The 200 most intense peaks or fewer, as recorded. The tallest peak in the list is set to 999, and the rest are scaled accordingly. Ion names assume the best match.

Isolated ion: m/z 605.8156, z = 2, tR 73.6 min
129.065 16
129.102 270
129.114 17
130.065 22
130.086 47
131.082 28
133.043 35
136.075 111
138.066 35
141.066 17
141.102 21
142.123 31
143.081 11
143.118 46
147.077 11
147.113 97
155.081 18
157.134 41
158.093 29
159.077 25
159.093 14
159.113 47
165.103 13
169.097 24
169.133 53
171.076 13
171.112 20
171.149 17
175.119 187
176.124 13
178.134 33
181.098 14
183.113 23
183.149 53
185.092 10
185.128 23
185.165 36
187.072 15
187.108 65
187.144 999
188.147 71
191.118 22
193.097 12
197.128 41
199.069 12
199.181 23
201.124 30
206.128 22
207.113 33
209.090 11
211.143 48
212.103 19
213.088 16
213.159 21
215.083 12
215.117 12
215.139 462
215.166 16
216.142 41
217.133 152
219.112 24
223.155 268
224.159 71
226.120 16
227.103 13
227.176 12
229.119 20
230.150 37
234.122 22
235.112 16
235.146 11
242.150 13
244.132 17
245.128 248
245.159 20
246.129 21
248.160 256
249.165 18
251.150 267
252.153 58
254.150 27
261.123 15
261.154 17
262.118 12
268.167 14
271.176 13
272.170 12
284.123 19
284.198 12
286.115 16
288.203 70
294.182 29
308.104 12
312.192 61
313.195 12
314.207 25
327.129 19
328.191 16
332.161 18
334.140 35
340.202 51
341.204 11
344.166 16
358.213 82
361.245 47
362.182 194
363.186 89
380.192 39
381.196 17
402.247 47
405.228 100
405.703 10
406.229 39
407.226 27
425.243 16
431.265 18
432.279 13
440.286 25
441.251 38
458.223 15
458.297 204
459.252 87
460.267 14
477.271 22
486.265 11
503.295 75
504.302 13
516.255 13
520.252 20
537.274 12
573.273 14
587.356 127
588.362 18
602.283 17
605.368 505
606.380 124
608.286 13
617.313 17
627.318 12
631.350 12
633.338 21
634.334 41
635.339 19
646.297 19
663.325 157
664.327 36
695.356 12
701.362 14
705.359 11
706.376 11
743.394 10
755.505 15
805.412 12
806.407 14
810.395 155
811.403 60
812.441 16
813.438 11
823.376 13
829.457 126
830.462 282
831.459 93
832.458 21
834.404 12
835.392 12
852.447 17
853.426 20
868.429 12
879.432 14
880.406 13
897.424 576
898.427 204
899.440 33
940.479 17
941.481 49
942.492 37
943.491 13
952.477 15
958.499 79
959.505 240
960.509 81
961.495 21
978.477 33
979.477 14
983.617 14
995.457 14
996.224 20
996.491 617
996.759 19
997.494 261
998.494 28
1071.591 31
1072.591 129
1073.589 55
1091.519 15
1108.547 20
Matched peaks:
175.119: y1 +R
288.203: y2 +I
402.247: y4 +GG
503.295: y5 +T
663.325: y6 +C[Carbamidomethyl]
332.161: y6++
810.395: y7 +F
405.703: y7++
897.424: y8 +S
996.491: y9 +V
215.139: b2 +TI
314.207: b3 +V
158.093: y1-NH3
271.176: y2-NH3
486.265: y5-NH3
646.297: y6-NH3
880.406: y8-NH3
978.477: y9-H2O
197.128: b2-H2O
187.144: a2
131.082: internal TG-CO
141.066: internal TG-H2O
143.118: internal GI-CO
159.077: internal TG
159.113: internal VS-CO
169.097: internal VS-H2O
171.112: internal GI
185.165: internal IV-CO
187.108: internal VS
213.159: internal IV
308.104: internal FC[Carbamidomethyl]
129.114: imm R
133.043: imm C(cam)
176.124: y1 iso1
188.147: a2 iso1
216.142: b2 iso1
504.302: y5 iso1
664.327: y6 iso1
811.403: y7 iso1
898.427: y8 iso1
979.477: y9-H2O iso1
997.494: y9 iso1
998.494: y9 iso2
Candidate peptides:
- TIVSFC[Carbamidomethyl]TGGIR, probability 99%
Modified residues: carbamidomethylation on C6
Molecular formula: C52H87N15O16S
Calculated mass: 1209.6176 Da
Precursor error: -0.8 ppm
Matched intensity: 40%
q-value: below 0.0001
Organism: Cupriavidus metallidurans
Order taken from the database: T1-I2

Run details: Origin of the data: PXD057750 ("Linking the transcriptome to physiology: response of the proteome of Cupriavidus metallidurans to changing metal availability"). Organism(s): Cupriavidus metallidurans CH34. Sample conditions: medium: Tris-buffered mineral salt medium with sodium gluconate. Cleavage enzyme: trypsin. Instrument: Orbitrap Exploris 480, HCD.